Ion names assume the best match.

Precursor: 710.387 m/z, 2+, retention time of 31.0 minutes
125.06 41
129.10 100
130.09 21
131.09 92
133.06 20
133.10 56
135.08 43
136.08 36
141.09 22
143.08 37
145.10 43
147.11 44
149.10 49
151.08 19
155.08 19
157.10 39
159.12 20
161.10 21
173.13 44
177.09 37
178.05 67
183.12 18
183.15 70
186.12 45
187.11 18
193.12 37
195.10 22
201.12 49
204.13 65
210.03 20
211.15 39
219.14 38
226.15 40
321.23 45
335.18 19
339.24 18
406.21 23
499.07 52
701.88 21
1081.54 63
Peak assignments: y1 +K (147.11) | y2 +G (204.13) | y3 +M (335.18) | y4 +A (406.21) | y10 (1081.54) | b2 +KP (226.15) | b3 +I (339.24) | y1-H2O (129.10) | y1-NH3 (130.09) | y2-H2O (186.12) | y2-NH3 (187.11) | b3-H2O (321.23) | p-NH3^2 (701.88)
Top hit: KPIFGETIQAMGK
Probability: 99%
Alternatives: -
Formula: C64H106N16O18S | Theoretical neutral mass: 1418.7592 Da | Bonds covered: 6 of 12 | Protein's organism: Dictyostelium discoideum | Measured neutral mass: 1418.759 Da

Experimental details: The sample was obtained from Dictyostelium discoideum. O-fucosylated proteins of Dictyostelium discoideum slugs were captured by immunoprecipitation with anti-O-Ser-fucose antibodies. Wild-type AX3 was compared with a spy knockout lacking the O-fucosyltransferase, using three biological replicates with three technical replicates each. Recorded for this sample: strain: AX3; genotype: wild type; treatment: immunoprecipitation with anti-O-Ser-fucose antibody; extract: anti-FOS immunoprecipitate. Enzyme used for proteolysis: trypsin. Acquisition details: instrument Q Exactive Plus, fragmentation HCD.